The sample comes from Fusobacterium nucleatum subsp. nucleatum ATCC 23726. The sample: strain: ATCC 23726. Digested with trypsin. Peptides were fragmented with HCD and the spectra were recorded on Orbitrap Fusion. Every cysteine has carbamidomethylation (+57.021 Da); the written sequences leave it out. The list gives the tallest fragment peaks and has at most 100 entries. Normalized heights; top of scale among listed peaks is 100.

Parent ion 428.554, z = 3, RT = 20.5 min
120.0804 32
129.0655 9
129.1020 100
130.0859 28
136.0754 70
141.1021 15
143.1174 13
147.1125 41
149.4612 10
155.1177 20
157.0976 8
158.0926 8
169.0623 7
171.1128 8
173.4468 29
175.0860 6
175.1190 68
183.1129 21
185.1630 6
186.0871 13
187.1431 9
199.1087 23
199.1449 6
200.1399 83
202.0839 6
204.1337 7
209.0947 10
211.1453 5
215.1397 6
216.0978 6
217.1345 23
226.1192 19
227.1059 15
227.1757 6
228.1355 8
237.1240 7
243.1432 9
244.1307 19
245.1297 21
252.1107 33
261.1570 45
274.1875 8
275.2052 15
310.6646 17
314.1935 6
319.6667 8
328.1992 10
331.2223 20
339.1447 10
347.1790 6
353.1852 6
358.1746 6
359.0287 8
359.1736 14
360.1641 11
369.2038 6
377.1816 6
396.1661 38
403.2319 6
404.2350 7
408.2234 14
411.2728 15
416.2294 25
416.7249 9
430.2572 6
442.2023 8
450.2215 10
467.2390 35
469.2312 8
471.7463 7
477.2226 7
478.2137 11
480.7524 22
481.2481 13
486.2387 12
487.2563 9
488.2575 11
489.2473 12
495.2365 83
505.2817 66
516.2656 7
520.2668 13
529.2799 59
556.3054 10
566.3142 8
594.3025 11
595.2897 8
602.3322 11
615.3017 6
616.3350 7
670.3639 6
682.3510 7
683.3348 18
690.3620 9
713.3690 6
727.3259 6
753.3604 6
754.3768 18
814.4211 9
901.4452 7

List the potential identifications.
HNSGVVGQPFNK
Confidence: 99%

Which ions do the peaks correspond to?
120.0804 [imm(F)], 129.1020 [y1-H2O], 130.0859 [y1-NH3], 147.1125 [y1], 244.1307 [y2-NH3], 252.1107 [b2], 261.1570 [y2], 339.1447 [b3], 358.1746 [internal-NSGV], 359.1736 [internal-PFN], 396.1661 [b4], 408.2234 [y3], 467.2390 [a5], 477.2226 [b5-H2O], 478.2137 [b5-NH3], 488.2575 [y4-NH3], 495.2365 [b5], 505.2817 [y4], 594.3025 [b6], 690.3620 [y6]

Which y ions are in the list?
y1, y2, y3, y4 and y6.

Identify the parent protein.
Major outer membrane protein (HMPREF0397_1003, D5RCR8), residues 203 to 214.

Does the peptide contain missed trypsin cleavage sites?
It has none.